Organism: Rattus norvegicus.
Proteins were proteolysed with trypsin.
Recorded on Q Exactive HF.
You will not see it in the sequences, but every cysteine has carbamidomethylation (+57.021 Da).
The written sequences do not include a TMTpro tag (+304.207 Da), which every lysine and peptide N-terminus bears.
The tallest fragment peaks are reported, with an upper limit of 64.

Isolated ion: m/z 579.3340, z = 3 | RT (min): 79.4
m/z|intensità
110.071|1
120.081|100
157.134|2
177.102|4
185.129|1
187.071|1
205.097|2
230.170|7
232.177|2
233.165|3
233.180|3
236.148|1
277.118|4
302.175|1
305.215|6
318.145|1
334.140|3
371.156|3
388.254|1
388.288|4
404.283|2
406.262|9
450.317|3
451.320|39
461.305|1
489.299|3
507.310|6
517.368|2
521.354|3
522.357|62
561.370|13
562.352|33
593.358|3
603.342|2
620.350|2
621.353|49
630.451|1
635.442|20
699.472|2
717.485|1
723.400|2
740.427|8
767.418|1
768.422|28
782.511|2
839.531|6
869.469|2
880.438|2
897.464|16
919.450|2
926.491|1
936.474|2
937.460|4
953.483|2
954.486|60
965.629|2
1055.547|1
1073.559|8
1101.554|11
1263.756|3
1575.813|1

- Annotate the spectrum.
  120.081 is imm(F), 157.134 is internal LA-CO, 177.102 is internal GF-CO, 185.129 is internal LA, 187.071 is internal EG, 205.097 is internal GF, 277.118 is internal FE, 305.215 is whole tag, 334.140 is internal FEG, 406.262 is b1, 451.320 is y1, 489.299 is b2-H2O, 507.310 is b2, 522.357 is y2, 593.358 is a3, 603.342 is b3-H2O, 621.353 is b3, 635.442 is y3, 740.427 is a4, 768.422 is b4, 782.511 is y4, 839.531 is y5, 869.469 is a5, 880.438 is b5-NH3, 897.464 is b5, 926.491 is a6, 936.474 is b6-H2O, 937.460 is b6-NH3, 954.486 is b6, 1073.559 is a7, 1101.554 is b7

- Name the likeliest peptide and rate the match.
  TTNFEGFLAK, 0.99

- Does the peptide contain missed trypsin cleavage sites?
  None were missed.

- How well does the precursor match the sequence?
  The calculated m/z equals 579.3340; accordingly, the error equals 0.0 ppm.